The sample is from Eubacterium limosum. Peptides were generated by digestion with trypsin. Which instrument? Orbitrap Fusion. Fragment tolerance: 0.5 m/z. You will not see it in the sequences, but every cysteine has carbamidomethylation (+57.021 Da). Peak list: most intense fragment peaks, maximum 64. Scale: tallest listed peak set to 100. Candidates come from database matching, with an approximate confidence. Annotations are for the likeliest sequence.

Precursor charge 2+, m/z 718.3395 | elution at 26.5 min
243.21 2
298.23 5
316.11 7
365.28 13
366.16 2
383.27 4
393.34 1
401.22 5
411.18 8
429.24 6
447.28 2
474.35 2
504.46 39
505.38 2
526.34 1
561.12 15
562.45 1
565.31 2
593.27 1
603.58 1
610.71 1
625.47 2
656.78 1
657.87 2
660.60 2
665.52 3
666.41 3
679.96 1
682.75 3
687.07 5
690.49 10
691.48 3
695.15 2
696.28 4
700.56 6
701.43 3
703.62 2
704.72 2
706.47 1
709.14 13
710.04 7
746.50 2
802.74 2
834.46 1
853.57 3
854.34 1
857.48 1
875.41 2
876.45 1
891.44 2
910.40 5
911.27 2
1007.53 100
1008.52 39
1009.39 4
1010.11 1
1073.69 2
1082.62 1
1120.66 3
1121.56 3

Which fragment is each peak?
1007.53  y9
1008.52  y9 isotope
504.46  y9++
561.12  y10++ or y5
709.14  precursor-H2O++
690.49  y6
411.18  b4-H2O
316.11  b3
429.24  b4
298.23  b3-H2O
910.40  y8
401.22  a4
691.48  y6 isotope
1120.66  y10
853.57  y7
1121.56  y10 isotope
474.35  y4
911.27  y8 isotope

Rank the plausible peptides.
EGELPGYESGLER
Estimated confidence: 99%

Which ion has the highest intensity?
That's y9 at m/z 1007.53, in other words the last 9 residues (PGYESGLER), charge 1+.

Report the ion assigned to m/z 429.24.
m/z 429.24, ion b4, the first 4 residues (EGEL), charge 1+.

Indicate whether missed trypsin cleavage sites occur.
Missed cleavages: none.

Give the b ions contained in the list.
b3 and b4.